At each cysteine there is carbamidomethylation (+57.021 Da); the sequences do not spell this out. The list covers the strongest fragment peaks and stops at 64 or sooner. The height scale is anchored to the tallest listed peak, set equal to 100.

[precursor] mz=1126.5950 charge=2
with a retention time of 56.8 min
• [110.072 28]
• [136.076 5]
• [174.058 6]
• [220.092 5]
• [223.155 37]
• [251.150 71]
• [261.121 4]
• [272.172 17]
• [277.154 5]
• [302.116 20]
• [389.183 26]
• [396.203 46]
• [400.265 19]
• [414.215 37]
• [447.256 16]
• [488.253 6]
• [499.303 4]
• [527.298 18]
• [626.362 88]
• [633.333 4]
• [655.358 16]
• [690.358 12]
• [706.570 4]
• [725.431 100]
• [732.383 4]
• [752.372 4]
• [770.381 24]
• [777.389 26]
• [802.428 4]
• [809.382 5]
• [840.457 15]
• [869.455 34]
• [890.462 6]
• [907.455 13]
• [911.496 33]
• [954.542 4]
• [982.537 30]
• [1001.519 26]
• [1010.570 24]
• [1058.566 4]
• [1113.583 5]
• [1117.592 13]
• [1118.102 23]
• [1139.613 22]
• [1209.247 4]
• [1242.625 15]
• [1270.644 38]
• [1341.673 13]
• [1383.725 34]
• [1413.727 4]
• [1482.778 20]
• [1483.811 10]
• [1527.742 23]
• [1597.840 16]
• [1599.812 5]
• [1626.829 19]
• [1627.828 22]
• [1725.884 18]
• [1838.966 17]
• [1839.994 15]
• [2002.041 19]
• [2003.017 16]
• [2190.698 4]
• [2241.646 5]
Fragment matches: 725.43 -> y6, 626.36 -> y5, 251.15 -> b2, 396.20 -> b3-H2O, 1270.64 -> y11, 414.22 -> b3, 223.16 -> a2, 869.46 -> b7, 1383.73 -> y12, 911.50 -> y8, 982.54 -> b8, 110.07 -> immonium H, 1001.52 -> y17++, 770.38 -> b6, 1010.57 -> y9, 1118.10 -> precursor-H2O++ 13C, 1527.74 -> b13, 1139.61 -> y10, 1627.83 -> b14 13C, 1482.78 -> y13, 400.27 -> y3, 2002.04 -> y17, 1626.83 -> b14, 1725.88 -> y15, 527.30 -> b4, 272.17 -> y2, 1838.97 -> y16, 655.36 -> b5, 1597.84 -> y14, 840.46 -> y7, 1242.63 -> b10, 1117.59 -> precursor-H2O++, 1341.67 -> b11, 277.15 -> internal LY, 1113.58 -> b9, 136.08 -> immonium Y, 499.30 -> a4, 752.37 -> b6-H2O, 954.54 -> a8
Leading candidate: HLYLQDVIMQ(deam)VADVPEKPR, 99%
Molecular formula: C101H162N26O30S | Precursor error: +3.7 ppm | Source protein: Zinc finger protein 511 (ZNF511, Q8NB15) | Residues: 58-76 | Taxon: Homo sapiens | Order not fixed by the main ion series: H1-L2, P15-E16, P18-R19

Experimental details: The sample was prepared from Homo sapiens. Digestion enzyme: trypsin. Fragmentation method: HCD.